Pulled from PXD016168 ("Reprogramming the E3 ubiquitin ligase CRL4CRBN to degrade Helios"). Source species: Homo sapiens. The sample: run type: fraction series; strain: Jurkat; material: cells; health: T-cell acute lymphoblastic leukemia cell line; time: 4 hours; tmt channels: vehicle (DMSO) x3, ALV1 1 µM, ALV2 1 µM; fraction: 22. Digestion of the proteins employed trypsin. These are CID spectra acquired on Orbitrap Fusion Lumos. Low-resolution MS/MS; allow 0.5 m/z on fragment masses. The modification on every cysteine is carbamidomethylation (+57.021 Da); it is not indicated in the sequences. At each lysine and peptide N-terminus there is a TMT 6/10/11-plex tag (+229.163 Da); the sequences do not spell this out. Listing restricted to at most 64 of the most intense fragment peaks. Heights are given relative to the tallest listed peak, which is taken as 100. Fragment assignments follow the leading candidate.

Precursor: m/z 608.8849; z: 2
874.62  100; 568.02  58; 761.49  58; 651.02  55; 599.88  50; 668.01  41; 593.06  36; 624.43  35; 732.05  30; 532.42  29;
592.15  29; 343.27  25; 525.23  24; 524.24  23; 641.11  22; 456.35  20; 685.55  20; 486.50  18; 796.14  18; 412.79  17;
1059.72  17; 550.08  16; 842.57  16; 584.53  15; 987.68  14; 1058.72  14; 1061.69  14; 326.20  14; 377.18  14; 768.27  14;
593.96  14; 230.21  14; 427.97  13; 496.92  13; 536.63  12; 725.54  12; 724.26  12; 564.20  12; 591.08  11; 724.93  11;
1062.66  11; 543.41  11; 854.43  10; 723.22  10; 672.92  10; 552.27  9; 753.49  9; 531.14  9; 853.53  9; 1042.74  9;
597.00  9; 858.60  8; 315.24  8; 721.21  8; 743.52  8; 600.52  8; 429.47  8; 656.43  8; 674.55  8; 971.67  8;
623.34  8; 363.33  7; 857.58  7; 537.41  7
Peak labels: y6 = 674.55, y7 +S = 761.49, b3 +LLS = 543.41, b7 = 971.67, b8 +A = 1042.74, y3-17 = 326.20, y6-18 = 656.43, b5-18 = 743.52, a1 = 315.24, y3 or b1 = 343.27, y4 or b2 = 456.35, y8 or b6 = 874.62, precursor-18^2 = 599.88
Interpretation: LLSAFLPAR
Estimated probability: 99%
Next best: none
Modified residues: only the fixed ones; Elemental formula: C55[13C]4H98N13[15N]O13; Share of listed intensity explained: 27%; Cleavages seen: 4 of 8; Protein's organism: Homo sapiens; Neutral mass: 1215.755 Da; Residues the ladder does not order: L1-L2, A4-P7